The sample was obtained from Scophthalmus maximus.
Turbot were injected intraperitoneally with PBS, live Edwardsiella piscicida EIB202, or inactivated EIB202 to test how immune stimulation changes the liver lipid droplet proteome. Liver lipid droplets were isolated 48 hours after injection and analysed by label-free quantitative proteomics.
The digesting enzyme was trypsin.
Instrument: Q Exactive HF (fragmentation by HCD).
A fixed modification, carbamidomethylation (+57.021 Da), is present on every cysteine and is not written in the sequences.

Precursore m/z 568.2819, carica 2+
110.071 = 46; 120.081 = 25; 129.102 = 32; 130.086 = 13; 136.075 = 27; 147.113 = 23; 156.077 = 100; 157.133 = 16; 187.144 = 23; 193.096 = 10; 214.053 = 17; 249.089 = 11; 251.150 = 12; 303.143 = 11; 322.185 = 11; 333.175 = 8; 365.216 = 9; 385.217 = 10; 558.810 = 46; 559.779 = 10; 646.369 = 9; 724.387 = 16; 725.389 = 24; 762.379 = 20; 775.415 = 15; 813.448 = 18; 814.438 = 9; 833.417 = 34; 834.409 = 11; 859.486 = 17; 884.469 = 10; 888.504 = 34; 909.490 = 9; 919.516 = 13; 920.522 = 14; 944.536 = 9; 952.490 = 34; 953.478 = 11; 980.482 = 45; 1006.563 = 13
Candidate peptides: {"RIDFTEAFH": "98%"}
Molecular formula: C52H74N14O15
Mass error: +3.0 ppm
Explained intensity: 39%
Cleavages seen: 4 of 8
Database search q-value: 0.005
Observed mass: 1134.549 Da
Cleavage: one end was not made by the enzyme
Ion assignments: 156.077 is y1 | 303.143 is y2 | 385.217 is b3 | 762.379 is b6 | 833.417 is b7 | 980.482 is b8 | 952.490 is a8 | 110.071 is Imm-H | 120.081 is Imm-F